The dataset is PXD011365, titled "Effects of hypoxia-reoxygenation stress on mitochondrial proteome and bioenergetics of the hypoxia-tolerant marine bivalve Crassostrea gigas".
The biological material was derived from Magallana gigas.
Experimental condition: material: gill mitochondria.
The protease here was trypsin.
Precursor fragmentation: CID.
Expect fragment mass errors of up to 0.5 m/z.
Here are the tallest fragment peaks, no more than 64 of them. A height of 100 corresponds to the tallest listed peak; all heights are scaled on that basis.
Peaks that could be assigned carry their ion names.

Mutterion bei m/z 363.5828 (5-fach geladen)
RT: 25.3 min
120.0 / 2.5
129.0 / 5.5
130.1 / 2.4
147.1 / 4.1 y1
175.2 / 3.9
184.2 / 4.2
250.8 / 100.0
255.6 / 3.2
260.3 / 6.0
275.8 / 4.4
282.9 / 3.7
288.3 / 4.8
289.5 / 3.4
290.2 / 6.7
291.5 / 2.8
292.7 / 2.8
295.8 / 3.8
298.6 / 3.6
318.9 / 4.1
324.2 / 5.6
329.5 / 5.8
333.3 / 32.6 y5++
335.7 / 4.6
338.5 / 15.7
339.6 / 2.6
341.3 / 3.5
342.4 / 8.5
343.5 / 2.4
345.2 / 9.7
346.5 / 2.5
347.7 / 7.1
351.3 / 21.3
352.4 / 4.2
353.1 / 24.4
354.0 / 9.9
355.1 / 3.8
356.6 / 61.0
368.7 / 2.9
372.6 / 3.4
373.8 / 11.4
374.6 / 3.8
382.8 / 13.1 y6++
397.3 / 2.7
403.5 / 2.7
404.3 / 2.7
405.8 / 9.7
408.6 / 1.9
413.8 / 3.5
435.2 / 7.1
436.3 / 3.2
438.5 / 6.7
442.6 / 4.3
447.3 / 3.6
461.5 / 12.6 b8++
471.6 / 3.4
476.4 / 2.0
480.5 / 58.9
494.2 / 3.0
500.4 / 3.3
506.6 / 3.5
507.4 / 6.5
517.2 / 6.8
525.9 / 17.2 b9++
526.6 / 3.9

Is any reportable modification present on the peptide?
Nope.

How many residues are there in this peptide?
It contains 15 residues.

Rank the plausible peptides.
ALKDHLDQEVDHHEK, firm

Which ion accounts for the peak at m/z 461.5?
m/z 461.5 is b8++: the first 8 residues (ALKDHLDQ), charge 2+.

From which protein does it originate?
ATP synthase F1 subunit epsilon (A0A8W8NUA7), residues 70 to 84; number of other genes with the same peptide: 2.